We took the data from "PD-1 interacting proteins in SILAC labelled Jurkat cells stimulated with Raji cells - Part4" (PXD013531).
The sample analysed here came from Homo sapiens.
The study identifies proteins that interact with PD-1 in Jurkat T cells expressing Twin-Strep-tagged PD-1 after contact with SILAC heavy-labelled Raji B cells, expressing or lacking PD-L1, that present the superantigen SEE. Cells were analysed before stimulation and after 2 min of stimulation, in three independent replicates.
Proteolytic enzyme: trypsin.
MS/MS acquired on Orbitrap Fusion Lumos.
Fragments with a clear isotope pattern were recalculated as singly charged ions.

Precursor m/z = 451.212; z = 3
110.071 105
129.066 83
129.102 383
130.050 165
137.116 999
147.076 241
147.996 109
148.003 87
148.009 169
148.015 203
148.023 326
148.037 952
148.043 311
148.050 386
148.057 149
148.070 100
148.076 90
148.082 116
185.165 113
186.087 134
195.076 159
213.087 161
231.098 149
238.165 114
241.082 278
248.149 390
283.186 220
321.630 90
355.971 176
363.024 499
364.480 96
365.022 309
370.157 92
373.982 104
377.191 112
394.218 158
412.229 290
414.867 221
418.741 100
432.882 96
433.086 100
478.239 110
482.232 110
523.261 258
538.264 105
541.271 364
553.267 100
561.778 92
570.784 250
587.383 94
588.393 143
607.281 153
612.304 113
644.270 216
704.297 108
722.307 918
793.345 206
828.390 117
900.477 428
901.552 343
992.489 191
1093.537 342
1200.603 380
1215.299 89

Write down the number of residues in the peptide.
The peptide has 11 residues.

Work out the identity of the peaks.
y1 +Q (147.076); y2 +K(+8) (283.186); y3 +E (412.229); y4 +E (541.271); y5 +A (612.304); y8 +K(+8)ED (992.489); y9 +T (1093.537); y1-H2O (129.066); y1-NH3 (130.050); y3-H2O (394.218); y4-H2O (523.261); y9-H2O++ (538.264); b2-H2O (241.082); b4-H2O (478.239); b5-H2O (607.281); b6-H2O (722.307); b7-H2O (793.345); a2 (231.098); internal TK(+8)ED (482.232)

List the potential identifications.
#1 EETK(+8)EDAEEK(+8)Q	99%

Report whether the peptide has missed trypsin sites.
No missed cleavages.

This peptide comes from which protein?
Ran-specific GTPase-activating protein (RANBP1, P43487), residues 191 to 201.

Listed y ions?
y1, y2, y3, y4, y5, y8 and y9.